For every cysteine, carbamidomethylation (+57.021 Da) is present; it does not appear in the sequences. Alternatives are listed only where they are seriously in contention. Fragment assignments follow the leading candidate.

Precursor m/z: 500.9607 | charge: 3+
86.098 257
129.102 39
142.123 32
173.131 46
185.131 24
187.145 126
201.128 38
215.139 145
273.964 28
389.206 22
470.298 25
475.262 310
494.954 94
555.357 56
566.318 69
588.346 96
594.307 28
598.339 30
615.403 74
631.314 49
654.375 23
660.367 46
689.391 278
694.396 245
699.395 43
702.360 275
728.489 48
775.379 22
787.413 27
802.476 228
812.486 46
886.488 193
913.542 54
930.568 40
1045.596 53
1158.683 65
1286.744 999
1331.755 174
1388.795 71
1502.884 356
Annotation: y5 = 475.262, y6 = 588.346, y7 = 689.391, y8 = 802.476, y9 = 930.568, y10 = 1045.596, y11 = 1158.683, y13 = 1286.744, y14 2+ = 694.396, b2 = 215.139, b7 = 699.395, b8 = 812.486, b9 = 913.542, a2 = 187.145, precursor-H2O 3+ = 494.954, int LDKL = 470.298, L/I immonium = 86.098
Sequence: LTGALDKLTLGSGVR (99%)
Precursor mass error: -4.6 ppm
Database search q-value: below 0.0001
Order not fixed by the main ion series: G3-A4, G11-R15

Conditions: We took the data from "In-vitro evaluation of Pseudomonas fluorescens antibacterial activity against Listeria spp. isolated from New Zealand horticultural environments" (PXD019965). Sample species: Pseudomonas fluorescens. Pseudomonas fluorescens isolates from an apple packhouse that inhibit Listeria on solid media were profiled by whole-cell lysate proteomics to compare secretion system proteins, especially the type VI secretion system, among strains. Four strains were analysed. Experimental condition: material: cells; medium: BHI broth; time: 24 h growth; extract: whole-cell lysate, tryptic digest. Digestion enzyme: trypsin. The mass spectrometer used for acquisition was TripleTOF 6600.